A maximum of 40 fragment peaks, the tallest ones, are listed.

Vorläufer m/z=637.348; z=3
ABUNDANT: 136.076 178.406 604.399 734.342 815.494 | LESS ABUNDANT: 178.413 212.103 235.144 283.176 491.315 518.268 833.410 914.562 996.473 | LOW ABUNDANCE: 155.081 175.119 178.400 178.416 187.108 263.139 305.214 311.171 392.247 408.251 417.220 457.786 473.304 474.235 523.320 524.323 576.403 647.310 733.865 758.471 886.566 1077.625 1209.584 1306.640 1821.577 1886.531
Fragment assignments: 175.119 y1 | 417.220 y3 | 518.268 y4 | 647.310 y5 | 734.342 y6 | 833.410 y7 | 996.473 y8 | 1209.584 y11 | 1306.640 y12 | 392.247 b1 | 491.315 b2 | 604.399 b3 | 758.471 b5 | 815.494 b6 | 914.562 b7 | 1077.625 b8 | 473.304 b2-H2O | 576.403 a3 | 886.566 a7 | 155.081 internal PG | 187.108 internal VS | 212.103 internal PGG | 235.144 internal VY-CO | 263.139 internal VY | 311.171 internal PGGV | 474.235 internal PGGVY | 136.076 immonium Y | 305.214 intact tag
Possible identities:
* [TMTpro]-SVLPGGVYVSETQNR | 0.99
Modifications: a TMTpro tag on the N-terminus | Theoretical neutral mass: 1909.0230 Da | Matched intensity: 70% | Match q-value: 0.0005 | From protein: Nuclear pore complex protein Nup160 (NUP160, Q12769) | Residues: 136-150 | Species: Homo sapiens | Precursor neutral mass: 1909.022 Da | Peptide ends: one end was not made by the enzyme

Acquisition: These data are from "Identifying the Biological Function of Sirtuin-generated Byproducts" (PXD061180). The sample was obtained from Homo sapiens. Sample conditions: strain: HCT116; material: cell lysate; extract: soluble fraction after 48-58 °C heat gradient; multiplexed treatments: water control, O-acetyl-ADP-ribose, ADP-ribose, nicotinamide, NAD, AMP (1 mM each). The peptides come from proteins digested with trypsin. Acquisition: HCD on Orbitrap Fusion Lumos.